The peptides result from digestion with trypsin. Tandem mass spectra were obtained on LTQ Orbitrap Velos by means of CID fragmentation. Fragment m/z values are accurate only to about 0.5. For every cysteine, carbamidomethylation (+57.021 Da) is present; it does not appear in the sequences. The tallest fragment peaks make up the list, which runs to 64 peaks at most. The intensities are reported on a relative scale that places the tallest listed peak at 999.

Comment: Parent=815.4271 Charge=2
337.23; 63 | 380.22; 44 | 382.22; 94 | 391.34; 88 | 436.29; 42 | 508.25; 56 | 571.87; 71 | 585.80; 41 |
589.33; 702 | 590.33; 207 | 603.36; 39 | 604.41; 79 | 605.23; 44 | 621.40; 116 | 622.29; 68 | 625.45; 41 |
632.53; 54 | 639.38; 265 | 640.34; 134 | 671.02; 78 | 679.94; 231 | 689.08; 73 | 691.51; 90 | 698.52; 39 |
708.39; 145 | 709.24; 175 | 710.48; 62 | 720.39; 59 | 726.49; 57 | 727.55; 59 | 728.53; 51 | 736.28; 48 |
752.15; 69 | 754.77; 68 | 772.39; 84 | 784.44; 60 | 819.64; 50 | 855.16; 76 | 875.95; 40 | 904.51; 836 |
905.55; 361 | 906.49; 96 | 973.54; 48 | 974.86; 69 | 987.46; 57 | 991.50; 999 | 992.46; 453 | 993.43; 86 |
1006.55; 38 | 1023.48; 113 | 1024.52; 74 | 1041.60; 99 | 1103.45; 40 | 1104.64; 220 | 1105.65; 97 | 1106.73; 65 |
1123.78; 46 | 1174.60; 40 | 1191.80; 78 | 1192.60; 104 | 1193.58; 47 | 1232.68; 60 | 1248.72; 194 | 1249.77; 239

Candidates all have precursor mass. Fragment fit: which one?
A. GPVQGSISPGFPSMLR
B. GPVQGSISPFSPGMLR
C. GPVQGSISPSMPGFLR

Answer: C

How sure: very strong
Annotated peaks:
- 589.33: y5+
- 720.39: y6+ +M
- 904.51: y8+ +PS
- 991.50: y9+ +S
- 1104.64: y10+ +I
- 1191.80: y11+ +S
- 1248.72: y12+ +G
- 689.08: y13++ +Q
- 382.22: b4+
- 639.38: b7+ +GSI
- 726.49: b8+ +S
- 1041.60: b11+ +PSM
- 973.54: y9-H2O+
- 1174.60: y11-NH3+
- 679.94: y13-H2O++
- 508.25: b6-H2O+
- 621.40: b7-H2O+
- 708.39: b8-H2O+
- 1023.48: b11-H2O+
- 590.33: y5+ iso1
- 640.34: b7+ iso1
- 905.55: y8+ iso1
- 992.46: y9+ iso1
- 1105.65: y10+ iso1